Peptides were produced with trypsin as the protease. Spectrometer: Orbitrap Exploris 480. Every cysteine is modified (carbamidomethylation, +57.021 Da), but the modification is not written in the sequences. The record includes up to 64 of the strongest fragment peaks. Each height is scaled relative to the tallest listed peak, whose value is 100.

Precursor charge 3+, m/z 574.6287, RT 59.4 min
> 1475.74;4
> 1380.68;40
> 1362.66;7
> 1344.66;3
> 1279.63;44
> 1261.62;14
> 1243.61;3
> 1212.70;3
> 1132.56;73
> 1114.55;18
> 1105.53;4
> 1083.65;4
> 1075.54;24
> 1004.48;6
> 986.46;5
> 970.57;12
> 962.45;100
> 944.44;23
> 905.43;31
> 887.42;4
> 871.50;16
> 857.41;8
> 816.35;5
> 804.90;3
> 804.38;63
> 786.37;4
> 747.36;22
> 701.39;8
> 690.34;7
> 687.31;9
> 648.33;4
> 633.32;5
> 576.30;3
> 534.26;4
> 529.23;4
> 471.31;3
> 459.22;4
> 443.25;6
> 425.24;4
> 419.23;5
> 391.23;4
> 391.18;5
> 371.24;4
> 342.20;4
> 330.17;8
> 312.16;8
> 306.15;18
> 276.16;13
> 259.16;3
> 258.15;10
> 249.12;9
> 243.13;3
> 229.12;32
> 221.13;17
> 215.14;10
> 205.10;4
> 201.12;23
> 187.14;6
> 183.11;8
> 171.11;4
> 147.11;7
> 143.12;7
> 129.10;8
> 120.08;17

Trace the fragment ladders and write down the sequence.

Since the precursor at m/z 574.6287 has charge 3+, its neutral mass is 1720.864 Da.

y series, reading in from the C-terminus, initial value water plus a proton (19.018):
y1 147.11: +128.09 = K
y2 276.16: +129.05 = E
y3 391.18: +115.02 = D
y5 576.30: +185.12 = a gap that could be G + K
y6 633.32: +57.02 = G
y7 690.34: +57.02 = G
y8 747.36: +57.02 = G
y9 804.38: +57.02 = G
y10 905.43: +101.05 = T
y11 962.45: +57.02 = G
y12 1075.54: +113.09 = L/I
y13 1132.56: +57.02 = G
y14 1279.63: +147.07 = F
y15 1380.68: +101.05 = T
Last y ion to MH+: 341.19 = an unread stretch

Beginning at a proton (1.007), read the b ions from the N-terminus:
b2 229.12: +228.11 = a gap that could be D + L/I, or E + V, or M + P
b3 342.20: +113.08 = L/I
b4 443.25: +101.05 = T

These steps get as far as <228.11>LTFGLGTGGGG<185.12>DEK, leaving the gaps open. L = Leu or Ile.

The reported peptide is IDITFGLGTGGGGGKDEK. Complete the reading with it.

The gap of 228.11 is ID, calculated 228.111.
The gap of 185.12 is GK, calculated 185.116.
The whole peptide comes to 1720.863 Da, against 1720.864 measured.

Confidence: very strong
Peak assignments: y11 (962.45), y13 (1132.56), y9 (804.38), y14 (1279.63), y15 (1380.68), b2 (229.12), y10 (905.43), y12 (1075.54), a2 (201.12), y11-H2O (944.44), y8 (747.36), y13-H2O (1114.55), int. TFG (306.15), int. TF-CO (221.13), imm F (120.08), y14-H2O (1261.62), y2 (276.16), int. IT (215.14), y2-H2O (258.15), int. TF (249.12), y1-H2O (129.10), int. DIT-H2O (312.16), int. DIT (330.17), y7 (690.34), int. GL-CO (143.12), y15-H2O (1362.66), y1 (147.11), b4 (443.25), int. IT-CO (187.14), y6 (633.32), int. ITFG (419.23), y3 (391.18), b3 (342.20), y9-H2O (786.37), int. GL (171.11), y16-H2O (1475.74), b4-H2O (425.24), int. FG (205.10), y10-H2O (887.42), y17^2+ (804.90), y5 (576.30)